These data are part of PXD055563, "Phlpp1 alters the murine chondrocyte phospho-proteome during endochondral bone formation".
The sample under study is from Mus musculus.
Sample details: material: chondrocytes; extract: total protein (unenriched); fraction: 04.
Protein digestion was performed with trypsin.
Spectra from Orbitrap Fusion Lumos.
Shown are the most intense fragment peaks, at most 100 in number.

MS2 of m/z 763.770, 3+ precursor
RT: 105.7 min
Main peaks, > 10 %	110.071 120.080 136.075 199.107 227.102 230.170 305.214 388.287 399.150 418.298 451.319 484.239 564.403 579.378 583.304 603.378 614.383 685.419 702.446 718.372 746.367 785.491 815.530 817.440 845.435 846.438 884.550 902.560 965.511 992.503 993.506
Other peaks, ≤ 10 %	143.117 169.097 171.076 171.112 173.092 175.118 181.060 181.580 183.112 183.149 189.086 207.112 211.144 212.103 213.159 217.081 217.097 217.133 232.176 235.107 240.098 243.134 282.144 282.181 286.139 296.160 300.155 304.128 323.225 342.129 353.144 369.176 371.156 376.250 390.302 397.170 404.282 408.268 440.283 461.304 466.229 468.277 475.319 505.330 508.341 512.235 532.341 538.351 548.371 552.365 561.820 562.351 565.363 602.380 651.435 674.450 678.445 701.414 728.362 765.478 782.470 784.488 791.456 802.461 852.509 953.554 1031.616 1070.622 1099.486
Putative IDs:
1. [+304.2071]-LGGAVLSFSEATSSVQK[+304.2071] (prob. 0.99)
Mods: a TMTpro tag on the N-terminus and a TMTpro tag on K17; Chemical formula: C89[13C]14H171N21[15N]4O32; Explained intensity: 37%; Bond coverage: 13 of 16; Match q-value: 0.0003; Species: Mus musculus; Precursor neutral mass: 2288.288 Da; Order not shown by the fragments: F8-A11
Interpreted peaks: 451.32 (y1) | 579.38 (y2) | 678.45 (y3) | 765.48 (y4) | 852.51 (y5) | 953.55 (y6) | 418.30 (b1) | 475.32 (b2) | 532.34 (b3) | 603.38 (b4) | 702.45 (b5) | 815.53 (b6) | 902.56 (b7) | 562.35 (y2-NH3) | 468.28 (y6-H2O++) | 884.55 (b7-H2O) | 1031.62 (b8-H2O) | 390.30 (a1) | 674.45 (a5) | 120.08 (immonium F) | 305.21 (cleaved tag)